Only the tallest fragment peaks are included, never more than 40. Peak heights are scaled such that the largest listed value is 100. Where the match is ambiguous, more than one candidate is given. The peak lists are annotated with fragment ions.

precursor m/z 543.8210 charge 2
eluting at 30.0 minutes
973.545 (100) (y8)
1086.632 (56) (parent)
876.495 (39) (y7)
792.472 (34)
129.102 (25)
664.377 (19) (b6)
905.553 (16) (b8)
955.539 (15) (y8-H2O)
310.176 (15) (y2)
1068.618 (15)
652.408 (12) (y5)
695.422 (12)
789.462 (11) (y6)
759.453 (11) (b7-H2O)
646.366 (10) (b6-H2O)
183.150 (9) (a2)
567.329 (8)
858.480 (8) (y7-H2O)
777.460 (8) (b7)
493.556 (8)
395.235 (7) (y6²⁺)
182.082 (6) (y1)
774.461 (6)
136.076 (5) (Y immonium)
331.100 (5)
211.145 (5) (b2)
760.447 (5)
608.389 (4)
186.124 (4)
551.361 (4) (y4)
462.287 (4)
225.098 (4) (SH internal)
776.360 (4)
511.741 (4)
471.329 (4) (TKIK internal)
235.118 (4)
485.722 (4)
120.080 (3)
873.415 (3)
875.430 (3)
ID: LPSHTKIKY (0.99)
Modifications: none
Error: +3.8 ppm
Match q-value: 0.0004
Protein: Spliceosome-associated protein CWC15 homolog (CWC15, Q9P013)
Order not fixed by the main ion series: none

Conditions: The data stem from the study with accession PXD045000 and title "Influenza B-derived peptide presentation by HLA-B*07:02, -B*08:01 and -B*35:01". Species of origin: Homo sapiens. Conditions of this sample: strain: C1R.B*35:01; material: B-lymphoblastoid cells; genotype: transfected with HLA-B*35:01; treatment: uninfected; extract: HLA class I peptides immunopurified with W6/32 antibody; fraction: pool 2. No digest: the peptides were measured without adding a protease. Measured on Q Exactive.